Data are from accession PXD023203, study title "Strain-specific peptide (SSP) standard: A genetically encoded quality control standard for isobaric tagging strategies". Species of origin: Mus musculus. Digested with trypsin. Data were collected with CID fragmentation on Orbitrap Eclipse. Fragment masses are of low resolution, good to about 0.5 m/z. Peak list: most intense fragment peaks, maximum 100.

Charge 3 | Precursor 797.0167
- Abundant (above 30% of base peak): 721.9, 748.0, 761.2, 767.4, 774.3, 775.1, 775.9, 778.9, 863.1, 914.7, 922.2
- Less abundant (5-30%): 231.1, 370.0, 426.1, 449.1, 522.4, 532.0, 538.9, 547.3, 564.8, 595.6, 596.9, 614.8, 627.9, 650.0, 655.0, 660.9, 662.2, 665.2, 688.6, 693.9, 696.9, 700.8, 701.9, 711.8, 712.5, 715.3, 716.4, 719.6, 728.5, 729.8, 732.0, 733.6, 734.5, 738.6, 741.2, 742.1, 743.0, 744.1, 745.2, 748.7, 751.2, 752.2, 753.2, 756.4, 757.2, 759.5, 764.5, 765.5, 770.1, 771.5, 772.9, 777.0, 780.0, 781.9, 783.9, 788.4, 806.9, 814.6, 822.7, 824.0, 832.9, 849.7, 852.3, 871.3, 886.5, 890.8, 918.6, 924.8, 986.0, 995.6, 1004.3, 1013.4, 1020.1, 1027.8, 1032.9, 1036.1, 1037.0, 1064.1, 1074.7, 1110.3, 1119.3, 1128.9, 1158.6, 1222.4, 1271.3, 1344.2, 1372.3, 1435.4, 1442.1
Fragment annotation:
ion	m/z
y7	547.3
y14	1004.3
y21^2	806.9
b13^2	721.9
b15^2 +GG	778.9
b16^2 +S	822.7
b18^2 +GA	886.5
b19^2 +A	922.2
b23^2	1036.1
ID: [TMTpro]-TENAGDQHGGGGGGGSGAAGGGGGEN (confidence 99%)
Formula: C85[13C]7H142N32[15N]2O41; Share of listed intensity explained: 17%; Cleavages seen: 8 of 25; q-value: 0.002; Species: Mus musculus